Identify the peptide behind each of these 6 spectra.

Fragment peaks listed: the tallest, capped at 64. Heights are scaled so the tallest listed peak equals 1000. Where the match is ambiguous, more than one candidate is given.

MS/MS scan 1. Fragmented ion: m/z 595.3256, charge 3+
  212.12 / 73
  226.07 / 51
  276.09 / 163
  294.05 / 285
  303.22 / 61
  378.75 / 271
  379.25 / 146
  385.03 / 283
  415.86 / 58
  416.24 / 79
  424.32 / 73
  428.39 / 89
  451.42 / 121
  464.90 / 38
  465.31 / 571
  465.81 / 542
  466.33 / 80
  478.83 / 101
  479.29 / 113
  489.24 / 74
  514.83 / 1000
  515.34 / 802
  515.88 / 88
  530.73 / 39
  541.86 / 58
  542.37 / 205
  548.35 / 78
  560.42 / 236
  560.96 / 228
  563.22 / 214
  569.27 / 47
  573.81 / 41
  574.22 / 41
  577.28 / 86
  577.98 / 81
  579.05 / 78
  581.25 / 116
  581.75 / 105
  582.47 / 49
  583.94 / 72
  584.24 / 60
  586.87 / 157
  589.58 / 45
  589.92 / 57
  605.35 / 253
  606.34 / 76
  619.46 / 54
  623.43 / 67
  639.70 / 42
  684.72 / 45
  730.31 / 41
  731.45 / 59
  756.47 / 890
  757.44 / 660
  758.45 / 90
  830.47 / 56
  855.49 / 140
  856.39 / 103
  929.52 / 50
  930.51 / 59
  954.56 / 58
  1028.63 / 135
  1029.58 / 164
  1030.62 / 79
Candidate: (+304.21)-DGQPQVVPVAADQR
Estimated probability: 99%
Intensity explained: 41%; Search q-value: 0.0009; Precursor neutral mass: 1782.955 Da
What each peak is:
  212.12 / 73 (unassigned)
  226.07 / 51 (unassigned)
  276.09 / 163 (unassigned)
  294.05 / 285 (unassigned)
  303.22 / 61 (y_2)
  378.75 / 271 (y_7²⁺)
  379.25 / 146 (unassigned)
  385.03 / 283 (unassigned)
  415.86 / 58 (unassigned)
  416.24 / 79 (unassigned)
  424.32 / 73 (unassigned)
  428.39 / 89 (y_8²⁺)
  451.42 / 121 (unassigned)
  464.90 / 38 (unassigned)
  465.31 / 571 (b_6²⁺)
  465.81 / 542 (unassigned)
  466.33 / 80 (unassigned)
  478.83 / 101 (unassigned)
  479.29 / 113 (unassigned)
  489.24 / 74 (y_4)
  514.83 / 1000 (b_7²⁺)
  515.34 / 802 (unassigned)
  515.88 / 88 (unassigned)
  530.73 / 39 (unassigned)
  541.86 / 58 (y_10²⁺)
  542.37 / 205 (unassigned)
  548.35 / 78 (unassigned)
  560.42 / 236 (y_5)
  560.96 / 228 (unassigned)
  563.22 / 214 (b_8²⁺)
  569.27 / 47 (unassigned)
  573.81 / 41 (unassigned)
  574.22 / 41 (unassigned)
  577.28 / 86 (unassigned)
  577.98 / 81 (unassigned)
  579.05 / 78 (unassigned)
  581.25 / 116 (unassigned)
  581.75 / 105 (unassigned)
  582.47 / 49 (unassigned)
  583.94 / 72 (unassigned)
  584.24 / 60 (unassigned)
  586.87 / 157 (unassigned)
  589.58 / 45 (unassigned)
  589.92 / 57 (unassigned)
  605.35 / 253 (b_3)
  606.34 / 76 (b_3+i)
  619.46 / 54 (unassigned)
  623.43 / 67 (unassigned)
  639.70 / 42 (unassigned)
  684.72 / 45 (unassigned)
  730.31 / 41 (unassigned)
  731.45 / 59 (unassigned)
  756.47 / 890 (y_7)
  757.44 / 660 (unassigned)
  758.45 / 90 (unassigned)
  830.47 / 56 (b_5)
  855.49 / 140 (y_8)
  856.39 / 103 (unassigned)
  929.52 / 50 (b_6)
  930.51 / 59 (unassigned)
  954.56 / 58 (y_9)
  1028.63 / 135 (b_7)
  1029.58 / 164 (unassigned)
  1030.62 / 79 (unassigned)

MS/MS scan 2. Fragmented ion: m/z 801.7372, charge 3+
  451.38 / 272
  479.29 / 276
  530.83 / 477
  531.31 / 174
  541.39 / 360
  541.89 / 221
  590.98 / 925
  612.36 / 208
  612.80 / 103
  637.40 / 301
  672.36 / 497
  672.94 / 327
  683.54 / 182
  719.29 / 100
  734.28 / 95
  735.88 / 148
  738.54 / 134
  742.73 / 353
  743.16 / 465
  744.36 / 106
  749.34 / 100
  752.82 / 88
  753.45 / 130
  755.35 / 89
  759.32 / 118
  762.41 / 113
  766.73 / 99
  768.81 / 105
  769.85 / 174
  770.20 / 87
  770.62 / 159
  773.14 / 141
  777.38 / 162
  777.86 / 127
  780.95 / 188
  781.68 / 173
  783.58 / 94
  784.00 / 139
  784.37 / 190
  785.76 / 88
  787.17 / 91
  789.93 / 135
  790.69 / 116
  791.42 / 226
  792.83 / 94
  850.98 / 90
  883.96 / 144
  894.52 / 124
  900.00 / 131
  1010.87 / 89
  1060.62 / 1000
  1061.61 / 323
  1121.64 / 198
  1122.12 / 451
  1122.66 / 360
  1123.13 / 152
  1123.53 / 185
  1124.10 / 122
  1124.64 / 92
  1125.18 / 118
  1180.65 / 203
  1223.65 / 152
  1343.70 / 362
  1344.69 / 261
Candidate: (+304.21)-DSQGELM(+15.99)VYPYYGEK(+304.21)
Estimated probability: 90%
Intensity explained: 43%; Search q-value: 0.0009; Precursor neutral mass: 2402.190 Da
What each peak is:
  451.38 / 272 (y_1)
  479.29 / 276 (a_2)
  530.83 / 477 (y_6²⁺)
  531.31 / 174 (unassigned)
  541.39 / 360 (b_7²⁺)
  541.89 / 221 (unassigned)
  590.98 / 925 (b_8²⁺)
  612.36 / 208 (y_7²⁺)
  612.80 / 103 (unassigned)
  637.40 / 301 (y_3)
  672.36 / 497 (b_9²⁺)
  672.94 / 327 (unassigned)
  683.54 / 182 (unassigned)
  719.29 / 100 (unassigned)
  734.28 / 95 (unassigned)
  735.88 / 148 (unassigned)
  738.54 / 134 (unassigned)
  742.73 / 353 (unassigned)
  743.16 / 465 (unassigned)
  744.36 / 106 (unassigned)
  749.34 / 100 (unassigned)
  752.82 / 88 (unassigned)
  753.45 / 130 (unassigned)
  755.35 / 89 (unassigned)
  759.32 / 118 (unassigned)
  762.41 / 113 (unassigned)
  766.73 / 99 (unassigned)
  768.81 / 105 (unassigned)
  769.85 / 174 (unassigned)
  770.20 / 87 (unassigned)
  770.62 / 159 (unassigned)
  773.14 / 141 (unassigned)
  777.38 / 162 (unassigned)
  777.86 / 127 (unassigned)
  780.95 / 188 (unassigned)
  781.68 / 173 (unassigned)
  783.58 / 94 (unassigned)
  784.00 / 139 (unassigned)
  784.37 / 190 (unassigned)
  785.76 / 88 (unassigned)
  787.17 / 91 (unassigned)
  789.93 / 135 (unassigned)
  790.69 / 116 (unassigned)
  791.42 / 226 (unassigned)
  792.83 / 94 (unassigned)
  850.98 / 90 (unassigned)
  883.96 / 144 (b_12²⁺)
  894.52 / 124 (unassigned)
  900.00 / 131 (unassigned)
  1010.87 / 89 (unassigned)
  1060.62 / 1000 (y_6)
  1061.61 / 323 (y_6+i)
  1121.64 / 198 (unassigned)
  1122.12 / 451 (unassigned)
  1122.66 / 360 (unassigned)
  1123.13 / 152 (unassigned)
  1123.53 / 185 (unassigned)
  1124.10 / 122 (unassigned)
  1124.64 / 92 (unassigned)
  1125.18 / 118 (unassigned)
  1180.65 / 203 (b_8)
  1223.65 / 152 (y_7)
  1343.70 / 362 (b_9)
  1344.69 / 261 (b_9+i)

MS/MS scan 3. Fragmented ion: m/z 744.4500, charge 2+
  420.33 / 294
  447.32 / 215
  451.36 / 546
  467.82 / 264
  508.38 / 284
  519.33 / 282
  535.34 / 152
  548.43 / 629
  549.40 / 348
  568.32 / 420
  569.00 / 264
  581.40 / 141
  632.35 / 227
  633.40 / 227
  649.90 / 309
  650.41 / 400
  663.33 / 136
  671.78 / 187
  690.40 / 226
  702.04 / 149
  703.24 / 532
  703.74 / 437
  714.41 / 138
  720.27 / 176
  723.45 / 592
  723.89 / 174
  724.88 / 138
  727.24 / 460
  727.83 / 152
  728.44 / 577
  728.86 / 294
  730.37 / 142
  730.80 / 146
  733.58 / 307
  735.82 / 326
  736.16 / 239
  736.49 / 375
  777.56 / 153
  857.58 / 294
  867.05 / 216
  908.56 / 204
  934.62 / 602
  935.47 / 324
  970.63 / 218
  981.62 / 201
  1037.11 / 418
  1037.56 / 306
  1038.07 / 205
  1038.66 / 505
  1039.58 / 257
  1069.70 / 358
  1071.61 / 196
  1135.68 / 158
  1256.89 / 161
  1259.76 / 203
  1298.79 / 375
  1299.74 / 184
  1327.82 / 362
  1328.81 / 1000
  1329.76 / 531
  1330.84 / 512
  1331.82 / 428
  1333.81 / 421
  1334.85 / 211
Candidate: (+304.21)-TILEFEK(+304.21)
Estimated probability: 90%
Intensity explained: 10%; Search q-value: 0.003; Precursor neutral mass: 1486.885 Da
What each peak is:
  420.33 / 294 (unassigned)
  447.32 / 215 (unassigned)
  451.36 / 546 (y_1)
  467.82 / 264 (unassigned)
  508.38 / 284 (unassigned)
  519.33 / 282 (b_2)
  535.34 / 152 (unassigned)
  548.43 / 629 (unassigned)
  549.40 / 348 (unassigned)
  568.32 / 420 (unassigned)
  569.00 / 264 (unassigned)
  581.40 / 141 (unassigned)
  632.35 / 227 (b_3)
  633.40 / 227 (unassigned)
  649.90 / 309 (unassigned)
  650.41 / 400 (unassigned)
  663.33 / 136 (unassigned)
  671.78 / 187 (unassigned)
  690.40 / 226 (unassigned)
  702.04 / 149 (unassigned)
  703.24 / 532 (unassigned)
  703.74 / 437 (unassigned)
  714.41 / 138 (unassigned)
  720.27 / 176 (unassigned)
  723.45 / 592 (unassigned)
  723.89 / 174 (unassigned)
  724.88 / 138 (unassigned)
  727.24 / 460 (y_3)
  727.83 / 152 (unassigned)
  728.44 / 577 (unassigned)
  728.86 / 294 (unassigned)
  730.37 / 142 (unassigned)
  730.80 / 146 (unassigned)
  733.58 / 307 (unassigned)
  735.82 / 326 (unassigned)
  736.16 / 239 (unassigned)
  736.49 / 375 (unassigned)
  777.56 / 153 (unassigned)
  857.58 / 294 (unassigned)
  867.05 / 216 (unassigned)
  908.56 / 204 (b_5)
  934.62 / 602 (unassigned)
  935.47 / 324 (unassigned)
  970.63 / 218 (unassigned)
  981.62 / 201 (unassigned)
  1037.11 / 418 (unassigned)
  1037.56 / 306 (b_6)
  1038.07 / 205 (unassigned)
  1038.66 / 505 (unassigned)
  1039.58 / 257 (unassigned)
  1069.70 / 358 (unassigned)
  1071.61 / 196 (unassigned)
  1135.68 / 158 (unassigned)
  1256.89 / 161 (unassigned)
  1259.76 / 203 (unassigned)
  1298.79 / 375 (unassigned)
  1299.74 / 184 (unassigned)
  1327.82 / 362 (unassigned)
  1328.81 / 1000 (unassigned)
  1329.76 / 531 (unassigned)
  1330.84 / 512 (unassigned)
  1331.82 / 428 (unassigned)
  1333.81 / 421 (unassigned)
  1334.85 / 211 (unassigned)

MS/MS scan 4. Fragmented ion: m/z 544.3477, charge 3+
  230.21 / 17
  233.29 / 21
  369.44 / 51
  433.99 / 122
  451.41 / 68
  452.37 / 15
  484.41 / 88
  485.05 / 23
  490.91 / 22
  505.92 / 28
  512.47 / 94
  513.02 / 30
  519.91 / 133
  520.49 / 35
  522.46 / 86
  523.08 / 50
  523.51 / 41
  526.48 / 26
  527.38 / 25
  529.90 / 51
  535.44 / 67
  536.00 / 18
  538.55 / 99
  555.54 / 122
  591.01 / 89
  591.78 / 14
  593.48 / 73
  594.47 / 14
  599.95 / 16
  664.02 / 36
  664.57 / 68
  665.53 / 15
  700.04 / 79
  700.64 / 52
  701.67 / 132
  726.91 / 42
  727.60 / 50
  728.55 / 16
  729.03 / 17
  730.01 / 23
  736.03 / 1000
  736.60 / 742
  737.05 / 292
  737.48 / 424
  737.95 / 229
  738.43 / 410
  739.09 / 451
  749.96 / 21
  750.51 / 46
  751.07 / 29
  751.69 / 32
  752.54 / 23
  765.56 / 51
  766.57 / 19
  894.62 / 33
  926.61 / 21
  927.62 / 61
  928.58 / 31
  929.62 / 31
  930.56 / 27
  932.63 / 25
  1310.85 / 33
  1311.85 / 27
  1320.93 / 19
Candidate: (+304.21)-SVK(+304.21)DAAK(+304.21)
Estimated probability: 85%
Other candidates: anything else (15%)
Intensity explained: 11%; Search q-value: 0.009; Precursor neutral mass: 1630.021 Da
What each peak is:
  230.21 / 17 (unassigned)
  233.29 / 21 (unassigned)
  369.44 / 51 (unassigned)
  433.99 / 122 (unassigned)
  451.41 / 68 (y_1)
  452.37 / 15 (y_1+i)
  484.41 / 88 (unassigned)
  485.05 / 23 (unassigned)
  490.91 / 22 (unassigned)
  505.92 / 28 (unassigned)
  512.47 / 94 (unassigned)
  513.02 / 30 (unassigned)
  519.91 / 133 (b_4²⁺)
  520.49 / 35 (unassigned)
  522.46 / 86 (y_2)
  523.08 / 50 (unassigned)
  523.51 / 41 (unassigned)
  526.48 / 26 (unassigned)
  527.38 / 25 (unassigned)
  529.90 / 51 (unassigned)
  535.44 / 67 (unassigned)
  536.00 / 18 (unassigned)
  538.55 / 99 (parent-H2O³⁺)
  555.54 / 122 (b_5²⁺)
  591.01 / 89 (b_6²⁺)
  591.78 / 14 (unassigned)
  593.48 / 73 (y_3)
  594.47 / 14 (y_3+i)
  599.95 / 16 (unassigned)
  664.02 / 36 (unassigned)
  664.57 / 68 (unassigned)
  665.53 / 15 (unassigned)
  700.04 / 79 (unassigned)
  700.64 / 52 (unassigned)
  701.67 / 132 (unassigned)
  726.91 / 42 (unassigned)
  727.60 / 50 (unassigned)
  728.55 / 16 (unassigned)
  729.03 / 17 (unassigned)
  730.01 / 23 (unassigned)
  736.03 / 1000 (unassigned)
  736.60 / 742 (unassigned)
  737.05 / 292 (unassigned)
  737.48 / 424 (unassigned)
  737.95 / 229 (unassigned)
  738.43 / 410 (unassigned)
  739.09 / 451 (unassigned)
  749.96 / 21 (unassigned)
  750.51 / 46 (unassigned)
  751.07 / 29 (unassigned)
  751.69 / 32 (unassigned)
  752.54 / 23 (unassigned)
  765.56 / 51 (unassigned)
  766.57 / 19 (unassigned)
  894.62 / 33 (unassigned)
  926.61 / 21 (unassigned)
  927.62 / 61 (unassigned)
  928.58 / 31 (unassigned)
  929.62 / 31 (unassigned)
  930.56 / 27 (unassigned)
  932.63 / 25 (unassigned)
  1310.85 / 33 (unassigned)
  1311.85 / 27 (unassigned)
  1320.93 / 19 (unassigned)

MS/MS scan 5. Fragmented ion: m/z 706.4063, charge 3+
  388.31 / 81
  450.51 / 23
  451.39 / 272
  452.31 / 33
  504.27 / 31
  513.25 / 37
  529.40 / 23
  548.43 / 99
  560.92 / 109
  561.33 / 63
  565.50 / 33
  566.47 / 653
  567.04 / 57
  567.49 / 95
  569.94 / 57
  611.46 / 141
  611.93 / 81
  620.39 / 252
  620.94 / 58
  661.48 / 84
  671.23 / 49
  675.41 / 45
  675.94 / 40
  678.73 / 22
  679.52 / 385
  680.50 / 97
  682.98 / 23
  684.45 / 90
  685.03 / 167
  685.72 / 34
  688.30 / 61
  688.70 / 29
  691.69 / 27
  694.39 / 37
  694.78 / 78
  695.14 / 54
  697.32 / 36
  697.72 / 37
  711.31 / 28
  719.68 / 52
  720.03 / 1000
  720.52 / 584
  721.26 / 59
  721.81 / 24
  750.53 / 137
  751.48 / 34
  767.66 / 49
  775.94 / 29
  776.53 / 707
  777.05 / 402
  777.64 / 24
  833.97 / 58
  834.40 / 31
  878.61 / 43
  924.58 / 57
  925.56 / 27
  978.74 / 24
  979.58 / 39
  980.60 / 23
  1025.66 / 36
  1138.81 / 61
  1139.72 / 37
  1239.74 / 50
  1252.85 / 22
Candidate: (+304.21)-STGNFLTLTQAIDK(+304.21)
Estimated probability: 99%
Intensity explained: 63%; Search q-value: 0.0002; Precursor neutral mass: 2116.197 Da
What each peak is:
  388.31 / 81 (unassigned)
  450.51 / 23 (unassigned)
  451.39 / 272 (y_1)
  452.31 / 33 (y_1+i)
  504.27 / 31 (unassigned)
  513.25 / 37 (unassigned)
  529.40 / 23 (unassigned)
  548.43 / 99 (y_2-H2O)
  560.92 / 109 (b_8-H2O²⁺)
  561.33 / 63 (unassigned)
  565.50 / 33 (unassigned)
  566.47 / 653 (y_2)
  567.04 / 57 (unassigned)
  567.49 / 95 (unassigned)
  569.94 / 57 (b_8²⁺)
  611.46 / 141 (b_9-H2O²⁺)
  611.93 / 81 (unassigned)
  620.39 / 252 (b_9²⁺)
  620.94 / 58 (unassigned)
  661.48 / 84 (y_3-H2O)
  671.23 / 49 (unassigned)
  675.41 / 45 (unassigned)
  675.94 / 40 (unassigned)
  678.73 / 22 (unassigned)
  679.52 / 385 (y_3)
  680.50 / 97 (y_3+i)
  682.98 / 23 (unassigned)
  684.45 / 90 (b_10²⁺)
  685.03 / 167 (unassigned)
  685.72 / 34 (unassigned)
  688.30 / 61 (unassigned)
  688.70 / 29 (unassigned)
  691.69 / 27 (unassigned)
  694.39 / 37 (unassigned)
  694.78 / 78 (unassigned)
  695.14 / 54 (unassigned)
  697.32 / 36 (unassigned)
  697.72 / 37 (unassigned)
  711.31 / 28 (unassigned)
  719.68 / 52 (unassigned)
  720.03 / 1000 (b_11²⁺)
  720.52 / 584 (unassigned)
  721.26 / 59 (unassigned)
  721.81 / 24 (unassigned)
  750.53 / 137 (y_4)
  751.48 / 34 (y_4+i)
  767.66 / 49 (unassigned)
  775.94 / 29 (unassigned)
  776.53 / 707 (b_12²⁺)
  777.05 / 402 (unassigned)
  777.64 / 24 (unassigned)
  833.97 / 58 (unassigned)
  834.40 / 31 (unassigned)
  878.61 / 43 (y_5)
  924.58 / 57 (b_6)
  925.56 / 27 (b_6+i)
  978.74 / 24 (unassigned)
  979.58 / 39 (y_6)
  980.60 / 23 (y_6+i)
  1025.66 / 36 (b_7)
  1138.81 / 61 (b_8)
  1139.72 / 37 (b_8+i)
  1239.74 / 50 (b_9)
  1252.85 / 22 (unassigned)

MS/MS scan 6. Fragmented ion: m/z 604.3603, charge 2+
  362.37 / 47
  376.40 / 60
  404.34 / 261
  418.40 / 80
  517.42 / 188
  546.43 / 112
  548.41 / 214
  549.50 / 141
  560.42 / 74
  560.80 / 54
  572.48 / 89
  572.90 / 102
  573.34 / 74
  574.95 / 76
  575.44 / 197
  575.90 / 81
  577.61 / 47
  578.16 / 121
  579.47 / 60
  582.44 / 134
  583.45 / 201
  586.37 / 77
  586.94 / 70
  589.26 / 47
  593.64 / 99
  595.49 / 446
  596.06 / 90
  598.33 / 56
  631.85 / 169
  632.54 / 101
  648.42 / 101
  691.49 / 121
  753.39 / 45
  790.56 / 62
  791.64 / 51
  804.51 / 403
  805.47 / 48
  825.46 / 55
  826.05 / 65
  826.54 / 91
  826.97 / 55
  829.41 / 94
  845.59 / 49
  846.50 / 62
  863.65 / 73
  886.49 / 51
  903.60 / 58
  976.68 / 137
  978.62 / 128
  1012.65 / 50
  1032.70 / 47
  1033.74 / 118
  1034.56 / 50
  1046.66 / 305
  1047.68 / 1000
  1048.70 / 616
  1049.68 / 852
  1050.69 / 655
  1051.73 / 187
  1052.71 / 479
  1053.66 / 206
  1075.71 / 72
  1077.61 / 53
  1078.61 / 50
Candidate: (+304.21)-VLMGGTLGR
Estimated probability: 99%
Intensity explained: 21%; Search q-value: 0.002; Precursor neutral mass: 1206.706 Da
What each peak is:
  362.37 / 47 (unassigned)
  376.40 / 60 (a_1)
  404.34 / 261 (b_1)
  418.40 / 80 (unassigned)
  517.42 / 188 (b_2)
  546.43 / 112 (unassigned)
  548.41 / 214 (unassigned)
  549.50 / 141 (unassigned)
  560.42 / 74 (y_6)
  560.80 / 54 (unassigned)
  572.48 / 89 (unassigned)
  572.90 / 102 (unassigned)
  573.34 / 74 (unassigned)
  574.95 / 76 (unassigned)
  575.44 / 197 (unassigned)
  575.90 / 81 (unassigned)
  577.61 / 47 (unassigned)
  578.16 / 121 (unassigned)
  579.47 / 60 (unassigned)
  582.44 / 134 (unassigned)
  583.45 / 201 (unassigned)
  586.37 / 77 (unassigned)
  586.94 / 70 (unassigned)
  589.26 / 47 (unassigned)
  593.64 / 99 (unassigned)
  595.49 / 446 (parent-H2O²⁺)
  596.06 / 90 (unassigned)
  598.33 / 56 (unassigned)
  631.85 / 169 (unassigned)
  632.54 / 101 (unassigned)
  648.42 / 101 (b_3)
  691.49 / 121 (y_7)
  753.39 / 45 (unassigned)
  790.56 / 62 (unassigned)
  791.64 / 51 (unassigned)
  804.51 / 403 (y_8)
  805.47 / 48 (y_8+i)
  825.46 / 55 (unassigned)
  826.05 / 65 (unassigned)
  826.54 / 91 (unassigned)
  826.97 / 55 (unassigned)
  829.41 / 94 (unassigned)
  845.59 / 49 (b_6-H2O)
  846.50 / 62 (unassigned)
  863.65 / 73 (b_6)
  886.49 / 51 (unassigned)
  903.60 / 58 (unassigned)
  976.68 / 137 (b_7)
  978.62 / 128 (unassigned)
  1012.65 / 50 (unassigned)
  1032.70 / 47 (unassigned)
  1033.74 / 118 (b_8)
  1034.56 / 50 (b_8+i)
  1046.66 / 305 (unassigned)
  1047.68 / 1000 (unassigned)
  1048.70 / 616 (unassigned)
  1049.68 / 852 (unassigned)
  1050.69 / 655 (unassigned)
  1051.73 / 187 (unassigned)
  1052.71 / 479 (unassigned)
  1053.66 / 206 (unassigned)
  1075.71 / 72 (unassigned)
  1077.61 / 53 (unassigned)
  1078.61 / 50 (unassigned)

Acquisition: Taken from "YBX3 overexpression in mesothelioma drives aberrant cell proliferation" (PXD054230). Sample from Homo sapiens. OOPS (AGPC phase partition) interfaces and inputs solubilised in RapiGest, reduced, alkylated, trypsin digested, TMTpro labelled, high-pH reverse-phase fractionated; nano-LC C18 on Orbitrap Eclipse, DDA with TMT MS2/MS3. Recorded for this sample: material: cultured cells; extract: OOPS interface (RNA-bound proteins); mixed conditions: mesothelioma patient-derived cell lines 7T, 8T, 13T and healthy primary control cells. Proteolytic enzyme: trypsin. Fragmentation: CID. Low-resolution MS/MS; allow 0.5 m/z on fragment masses.